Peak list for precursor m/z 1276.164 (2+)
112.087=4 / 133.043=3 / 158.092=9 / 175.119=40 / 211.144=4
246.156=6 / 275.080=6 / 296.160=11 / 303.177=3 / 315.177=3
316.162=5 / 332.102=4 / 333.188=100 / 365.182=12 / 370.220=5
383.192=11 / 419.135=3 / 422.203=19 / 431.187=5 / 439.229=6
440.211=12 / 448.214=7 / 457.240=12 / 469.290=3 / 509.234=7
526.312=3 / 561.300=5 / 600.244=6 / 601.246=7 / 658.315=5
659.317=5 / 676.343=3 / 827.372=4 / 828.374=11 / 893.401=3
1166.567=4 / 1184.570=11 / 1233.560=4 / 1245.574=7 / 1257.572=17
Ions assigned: b3+ +(+144.10)-GPA 370.22 | b4+ +V 469.29 | b5+ +G 526.31 | C(cam) immonium 133.04
Peptide call: (+144.10)-GPAVGIDLGTTYSC(+57.02)VGVFQHGK(+144.10) [toss-up]

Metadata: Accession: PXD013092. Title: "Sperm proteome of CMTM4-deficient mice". In terms of species, the sample is from Mus musculus. Digestion protease: trypsin. The mass spectrometer was Q Exactive.